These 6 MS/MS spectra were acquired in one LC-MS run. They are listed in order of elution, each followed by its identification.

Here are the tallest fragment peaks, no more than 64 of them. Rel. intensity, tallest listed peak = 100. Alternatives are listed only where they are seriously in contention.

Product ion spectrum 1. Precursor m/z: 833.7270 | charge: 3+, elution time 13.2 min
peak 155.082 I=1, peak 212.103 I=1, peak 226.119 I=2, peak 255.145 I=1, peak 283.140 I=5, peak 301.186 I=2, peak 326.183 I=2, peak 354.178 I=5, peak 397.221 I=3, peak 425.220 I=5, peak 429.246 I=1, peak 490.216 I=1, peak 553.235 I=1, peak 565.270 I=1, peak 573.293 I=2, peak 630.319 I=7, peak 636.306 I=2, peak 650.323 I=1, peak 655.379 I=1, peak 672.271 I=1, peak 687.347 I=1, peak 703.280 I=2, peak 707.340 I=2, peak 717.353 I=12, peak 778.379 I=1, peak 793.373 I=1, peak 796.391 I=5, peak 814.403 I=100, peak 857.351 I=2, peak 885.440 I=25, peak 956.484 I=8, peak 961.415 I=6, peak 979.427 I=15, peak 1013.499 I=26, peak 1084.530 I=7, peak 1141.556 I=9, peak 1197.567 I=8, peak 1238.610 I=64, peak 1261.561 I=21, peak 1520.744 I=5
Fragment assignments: 814.40 (y10); 1238.61 (y16); 1013.50 (y13); 885.44 (y11); 1261.56 (b15); 979.43 (b11); 717.35 (y9); 1141.56 (y15); 1197.57 (b15-CH4SO); 956.48 (y12); 1084.53 (y14); 630.32 (y8); 961.42 (b11-H2O); 1520.74 (y20); 796.39 (y10-H2O); 283.14 (internal PGGA); 354.18 (internal PGAGA); 226.12 (internal GAP); 301.19 (y3); 573.29 (y7); 429.25 (y5); 212.10 (internal PGG); 155.08 (internal PG)
Plausible peptides:
  LYQGGAGAGGM(ox)PGGAPGAGAAPSGGSGAGPK: 0.90
PTMs: oxidation on M11
Order not fixed by the main ion series: L1-M11, P12-A15, G25-S26, G27-A28, G29-K31

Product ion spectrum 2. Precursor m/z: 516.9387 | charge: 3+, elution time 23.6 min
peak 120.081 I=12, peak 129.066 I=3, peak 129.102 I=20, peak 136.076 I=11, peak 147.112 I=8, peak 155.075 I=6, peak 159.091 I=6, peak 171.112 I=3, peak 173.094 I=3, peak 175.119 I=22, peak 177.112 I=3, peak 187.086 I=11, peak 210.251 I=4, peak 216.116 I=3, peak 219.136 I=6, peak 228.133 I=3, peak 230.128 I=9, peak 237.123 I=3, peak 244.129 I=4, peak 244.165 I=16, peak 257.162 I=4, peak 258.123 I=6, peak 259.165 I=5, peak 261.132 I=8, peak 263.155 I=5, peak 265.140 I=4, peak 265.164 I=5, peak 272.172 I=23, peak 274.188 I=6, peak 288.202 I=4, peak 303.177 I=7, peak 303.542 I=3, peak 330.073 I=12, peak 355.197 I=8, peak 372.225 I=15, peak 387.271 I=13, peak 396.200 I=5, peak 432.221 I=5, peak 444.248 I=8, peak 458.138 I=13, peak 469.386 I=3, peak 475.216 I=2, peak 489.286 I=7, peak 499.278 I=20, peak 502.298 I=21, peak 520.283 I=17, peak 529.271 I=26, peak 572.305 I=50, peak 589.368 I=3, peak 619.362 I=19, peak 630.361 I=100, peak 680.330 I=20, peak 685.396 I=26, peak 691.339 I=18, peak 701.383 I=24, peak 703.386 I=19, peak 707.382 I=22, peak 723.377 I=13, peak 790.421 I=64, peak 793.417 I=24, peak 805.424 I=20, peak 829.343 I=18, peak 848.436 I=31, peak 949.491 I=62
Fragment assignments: 949.49 (y8); 572.31 (y5); 848.44 (y7); 685.40 (y6); 129.10 (y1-H2O); 244.17 (y2); 372.23 (y3); 136.08 (immonium Y); 230.13 (a2); 355.20 (y3-NH3); 147.11 (y1); 444.25 (internal VDKT); 159.09 (immonium W); 258.12 (b2)
Plausible peptides:
  AWVDKTYLAEQPK: 0.99
PTMs: none
Order not fixed by the main ion series: A1-W2, V3-K5, A9-E10

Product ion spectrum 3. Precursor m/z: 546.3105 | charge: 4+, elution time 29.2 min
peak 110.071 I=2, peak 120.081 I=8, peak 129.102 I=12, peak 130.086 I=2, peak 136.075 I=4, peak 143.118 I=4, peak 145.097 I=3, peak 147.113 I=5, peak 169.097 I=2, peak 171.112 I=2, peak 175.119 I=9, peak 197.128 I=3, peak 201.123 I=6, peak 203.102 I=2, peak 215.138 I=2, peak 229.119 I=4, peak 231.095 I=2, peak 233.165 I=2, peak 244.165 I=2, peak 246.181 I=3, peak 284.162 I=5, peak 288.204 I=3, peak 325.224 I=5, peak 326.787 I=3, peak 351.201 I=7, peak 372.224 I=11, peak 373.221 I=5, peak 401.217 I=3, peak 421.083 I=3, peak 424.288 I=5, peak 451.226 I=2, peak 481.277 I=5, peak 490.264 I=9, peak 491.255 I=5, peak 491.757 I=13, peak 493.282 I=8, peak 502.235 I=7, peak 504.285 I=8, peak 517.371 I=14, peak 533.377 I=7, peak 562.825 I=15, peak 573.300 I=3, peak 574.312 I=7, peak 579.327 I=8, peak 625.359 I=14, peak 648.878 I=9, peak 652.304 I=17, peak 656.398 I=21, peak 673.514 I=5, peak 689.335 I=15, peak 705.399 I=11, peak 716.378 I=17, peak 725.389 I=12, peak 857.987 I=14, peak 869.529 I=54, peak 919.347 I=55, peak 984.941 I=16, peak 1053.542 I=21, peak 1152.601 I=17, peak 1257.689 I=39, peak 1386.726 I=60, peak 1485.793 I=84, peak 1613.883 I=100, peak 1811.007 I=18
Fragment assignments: 1613.88 (y15); 1485.79 (y14); 1386.73 (y13); 869.53 (y8); 1257.69 (y12); 656.40 (y6); 372.22 (y3-NH3); 175.12 (y1); 201.12 (b2); 325.22 (internal PVK); 284.16 (b3-H2O); 424.29 (internal PVKV); 143.12 (internal LG-CO); 229.12 (internal VE); 197.13 (internal PV); 203.10 (internal TT); 171.11 (internal LG); 215.14 (internal LT); 169.10 (internal AP); 231.10 (internal ET)
Plausible peptides:
  SLTAPVKVETTADGRPLGITR: 0.90
PTMs: none
Order not fixed by the main ion series: S1-L2, T3-V6, T10-D13, G14-R15, P16-T20

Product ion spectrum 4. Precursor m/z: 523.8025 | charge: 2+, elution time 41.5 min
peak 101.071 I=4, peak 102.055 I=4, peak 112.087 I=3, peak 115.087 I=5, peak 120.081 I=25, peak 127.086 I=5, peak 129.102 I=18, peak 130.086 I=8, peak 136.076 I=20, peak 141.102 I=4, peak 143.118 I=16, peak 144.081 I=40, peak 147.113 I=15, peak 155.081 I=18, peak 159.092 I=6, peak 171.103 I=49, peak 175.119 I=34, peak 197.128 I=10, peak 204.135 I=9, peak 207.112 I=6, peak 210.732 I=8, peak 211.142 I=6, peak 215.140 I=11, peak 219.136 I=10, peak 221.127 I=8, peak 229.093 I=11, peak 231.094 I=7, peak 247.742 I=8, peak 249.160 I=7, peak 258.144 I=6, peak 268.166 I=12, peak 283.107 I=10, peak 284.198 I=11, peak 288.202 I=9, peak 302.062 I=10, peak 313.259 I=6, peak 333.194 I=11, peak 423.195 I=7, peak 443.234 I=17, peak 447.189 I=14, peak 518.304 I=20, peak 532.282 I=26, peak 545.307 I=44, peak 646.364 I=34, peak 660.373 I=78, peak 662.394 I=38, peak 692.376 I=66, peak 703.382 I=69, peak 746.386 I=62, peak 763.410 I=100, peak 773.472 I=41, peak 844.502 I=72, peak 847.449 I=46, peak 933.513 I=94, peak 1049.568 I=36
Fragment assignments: 763.41 (y7); 933.51 (y9); 692.38 (y6); 746.39 (y7-NH3); 545.31 (y5); 120.08 (immonium F); 129.10 (y1-H2O); 143.12 (a2); 147.11 (y1); 284.20 (b3); 204.14 (y2); 130.09 (y1-NH3)
Plausible peptides:
  LGLAFNNIGK: 0.99
PTMs: none
Order not fixed by the main ion series: G2-L3, N6-I8

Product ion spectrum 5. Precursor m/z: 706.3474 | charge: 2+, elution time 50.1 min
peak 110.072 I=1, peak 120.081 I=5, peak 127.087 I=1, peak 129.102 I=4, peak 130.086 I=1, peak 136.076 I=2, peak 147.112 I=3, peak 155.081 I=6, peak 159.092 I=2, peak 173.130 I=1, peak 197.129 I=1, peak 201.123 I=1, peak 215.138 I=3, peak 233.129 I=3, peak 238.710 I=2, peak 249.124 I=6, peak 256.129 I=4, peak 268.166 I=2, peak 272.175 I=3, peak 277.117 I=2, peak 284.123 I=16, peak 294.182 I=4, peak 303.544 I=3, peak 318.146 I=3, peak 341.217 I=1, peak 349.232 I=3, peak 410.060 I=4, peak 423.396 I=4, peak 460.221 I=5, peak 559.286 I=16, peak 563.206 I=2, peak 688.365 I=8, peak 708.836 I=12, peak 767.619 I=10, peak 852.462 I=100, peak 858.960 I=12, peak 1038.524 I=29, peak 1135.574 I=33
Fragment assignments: 852.46 (y8); 1135.57 (y11); 1038.52 (y10); 284.12 (internal EPG); 559.29 (y11-H2O^2); 249.12 (a2); 155.08 (internal PG); 120.08 (immonium F); 460.22 (internal PGTGF); 256.13 (internal PGT); 294.18 (y2); 129.10 (y1-H2O); 147.11 (y1); 277.12 (b2); 130.09 (y1-NH3); 127.09 (internal PG-CO)
Plausible peptides:
  FEPGEPGTGFVFK: 0.90
PTMs: none
Order not fixed by the main ion series: F1-E2, G4-E5, P6-V11

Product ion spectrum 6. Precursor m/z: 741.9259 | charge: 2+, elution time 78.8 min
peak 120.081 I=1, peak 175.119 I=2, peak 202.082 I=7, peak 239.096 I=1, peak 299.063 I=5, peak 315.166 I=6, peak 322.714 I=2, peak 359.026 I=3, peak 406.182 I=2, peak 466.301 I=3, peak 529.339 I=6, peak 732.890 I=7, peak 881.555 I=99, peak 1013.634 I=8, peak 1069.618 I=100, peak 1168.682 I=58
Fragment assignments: 1069.62 (y10); 881.56 (y8); 1168.68 (y11); 202.08 (b2); 315.17 (b3); 529.34 (y4); 466.30 (internal PAALL); 175.12 (y1)
Plausible peptides:
  SNIVGMPAALLLQR: 0.90
PTMs: none
Order not fixed by the main ion series: S1-N2, G5-M6, P7-L10, L11-Q13

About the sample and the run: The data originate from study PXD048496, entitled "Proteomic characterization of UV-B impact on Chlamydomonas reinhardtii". Species of origin: Chlamydomonas reinhardtii. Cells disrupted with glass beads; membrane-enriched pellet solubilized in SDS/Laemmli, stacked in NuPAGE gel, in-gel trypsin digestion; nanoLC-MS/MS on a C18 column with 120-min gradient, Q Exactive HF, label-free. Experimental condition: material: cells, membrane-enriched pellet; treatment: control (UV-B blocked); time: 16 h; medium: High Salt Medium. Digestion of the proteins employed trypsin. Acquired on Q Exactive HF.